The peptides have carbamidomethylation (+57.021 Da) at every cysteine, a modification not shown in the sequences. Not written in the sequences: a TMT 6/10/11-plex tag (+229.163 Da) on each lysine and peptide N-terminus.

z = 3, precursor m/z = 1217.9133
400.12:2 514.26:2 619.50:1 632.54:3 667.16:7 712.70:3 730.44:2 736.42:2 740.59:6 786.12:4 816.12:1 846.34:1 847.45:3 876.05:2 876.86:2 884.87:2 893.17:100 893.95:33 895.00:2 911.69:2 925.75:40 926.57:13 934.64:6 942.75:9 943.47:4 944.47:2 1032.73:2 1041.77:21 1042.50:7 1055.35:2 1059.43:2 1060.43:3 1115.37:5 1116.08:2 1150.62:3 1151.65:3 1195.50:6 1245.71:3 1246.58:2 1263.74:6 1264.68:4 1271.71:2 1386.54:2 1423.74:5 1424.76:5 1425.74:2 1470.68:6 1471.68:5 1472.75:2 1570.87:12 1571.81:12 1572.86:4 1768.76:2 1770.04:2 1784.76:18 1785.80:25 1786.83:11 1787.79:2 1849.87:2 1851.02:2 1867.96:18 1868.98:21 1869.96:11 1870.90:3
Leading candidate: ILYLDSSEICFPTVPGCPGAWDVDSENPQR
Confidence: 0.99
PTMs: only the fixed ones | Formula: C158[13C]4H244N39[15N]O52S2 | Precursor mass error: -1.2 ppm | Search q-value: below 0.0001 | Protein match: Extended synaptotagmin-1 (ESYT1, Q9BSJ8) | Residues: 595-624 | Organism: Homo sapiens | Neutral mass: 3650.718 Da | Residues whose order the peaks leave open: I1-D5, S7-E8, P12-T13, P15-C17, P18-W21, D22-D24, S25-E26, N27-R30
Matched peaks: 514.26 y4, 730.44 y6, 1059.43 y9, 1470.68 y13, 1784.76 y16, 893.17 y16(2+), 942.75 y17(2+), 1041.77 y19(2+), 847.45 b5, 934.64 b6, 1150.62 b8, 1263.74 b9, 1423.74 b10, 1570.87 b11, 1867.96 b14, 1042.50 y9-NH3, 1264.68 b9 13C, 1424.76 b10 13C, 1471.68 y13 13C, 1571.81 b11 13C, 1868.98 b14 13C

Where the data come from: The sample was obtained from Homo sapiens. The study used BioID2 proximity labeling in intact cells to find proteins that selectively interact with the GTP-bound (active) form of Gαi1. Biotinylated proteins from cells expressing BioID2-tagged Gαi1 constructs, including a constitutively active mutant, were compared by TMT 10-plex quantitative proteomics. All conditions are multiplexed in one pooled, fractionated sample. The protein sample was treated with trypsin for digestion. Peptides were fragmented with CID and the spectra were recorded on Orbitrap Fusion. Fragment m/z values are accurate only to about 0.5.